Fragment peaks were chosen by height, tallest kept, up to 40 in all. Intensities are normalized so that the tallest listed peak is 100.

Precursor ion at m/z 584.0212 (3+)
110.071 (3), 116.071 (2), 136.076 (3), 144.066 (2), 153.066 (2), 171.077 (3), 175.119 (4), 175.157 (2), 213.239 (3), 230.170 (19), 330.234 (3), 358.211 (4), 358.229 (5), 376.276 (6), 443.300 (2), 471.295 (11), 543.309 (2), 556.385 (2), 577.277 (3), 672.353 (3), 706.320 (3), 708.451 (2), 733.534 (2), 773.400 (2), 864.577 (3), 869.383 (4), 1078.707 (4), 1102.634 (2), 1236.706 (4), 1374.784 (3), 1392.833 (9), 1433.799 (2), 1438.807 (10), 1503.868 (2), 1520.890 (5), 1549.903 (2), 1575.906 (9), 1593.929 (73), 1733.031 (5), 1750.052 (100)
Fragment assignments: 376.276 (y1) | 733.534 (y2) | 864.577 (y3) | 1078.707 (y5) | 1392.833 (y8) | 358.229 (b1) | 543.309 (b3) | 672.353 (b4) | 773.400 (b5) | 1374.784 (b8) | 330.234 (a1) | 1750.052 (precursor) | 230.170 (intact tag)
Peptide call: (tmt)-QGQETIMK(tmt)K(tmt)
P(correct): 0.90
PTMs: a TMT 6/10/11-plex tag on the N-terminus, a TMT 6/10/11-plex tag on K8 and a TMT 6/10/11-plex tag on K9
Elemental formula: C68[13C]12H139N16[15N]3O21S
Theoretical neutral mass: 1749.0427 Da
Precursor error: -0.5 ppm
Intensity explained: 49%
Backbone bonds with an ion: 7 of 8
Source protein: Sialate O-acetylesterase (SIAE, Q9HAT2)
Position in protein: 63-71
Observed mass: 1749.042 Da

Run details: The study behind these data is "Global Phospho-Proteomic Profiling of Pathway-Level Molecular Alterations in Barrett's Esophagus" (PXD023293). This one is from Homo sapiens. The sample: material: esophageal biopsy; multiplexed: Barrett's esophagus, paired adjacent normal and non-Barrett's control biopsies. Protein digestion was performed with trypsin. The instrument in this experiment was Q Exactive HF-X. Fragment m/z values are singly charged equivalents where a charge could be assigned, and as recorded otherwise.